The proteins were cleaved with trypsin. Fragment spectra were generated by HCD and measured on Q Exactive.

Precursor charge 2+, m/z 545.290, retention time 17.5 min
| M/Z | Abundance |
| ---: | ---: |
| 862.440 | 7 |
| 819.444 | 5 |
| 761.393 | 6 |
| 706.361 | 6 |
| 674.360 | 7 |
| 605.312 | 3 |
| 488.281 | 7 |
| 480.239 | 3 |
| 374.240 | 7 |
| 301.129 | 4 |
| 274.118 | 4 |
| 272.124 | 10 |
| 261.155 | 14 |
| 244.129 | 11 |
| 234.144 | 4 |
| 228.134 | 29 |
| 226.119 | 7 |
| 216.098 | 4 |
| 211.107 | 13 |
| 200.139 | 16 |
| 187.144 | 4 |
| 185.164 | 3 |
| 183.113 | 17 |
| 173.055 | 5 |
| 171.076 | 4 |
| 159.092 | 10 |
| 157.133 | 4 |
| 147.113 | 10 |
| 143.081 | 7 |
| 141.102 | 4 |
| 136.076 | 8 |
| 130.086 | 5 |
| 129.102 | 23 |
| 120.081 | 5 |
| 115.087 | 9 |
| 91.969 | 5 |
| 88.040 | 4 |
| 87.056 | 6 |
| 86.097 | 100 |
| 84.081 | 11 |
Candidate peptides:
* LNTSWNLNK 99%
Modifications: none
Calculated mass: 1088.5615 Da
Explained intensity: 72%
Bonds covered: 7 of 8
Precursor neutral mass: 1088.565 Da
Residues whose order the peaks leave open: L1-N2
Ion assignments:
ion	m/z
y1	147.11
y2	261.16
y3	374.24
y4	488.28
y5	674.36
y6	761.39
y7	862.44
b2	228.13
y1-18	129.10
y1-17	130.09
y2-17	244.13
b2-17	211.11
a2	200.14
internal NT	216.10
internal SW	274.12
internal WN	301.13
immonium K-17	84.08
immonium L/I	86.10
immonium N	87.06
immonium W	159.09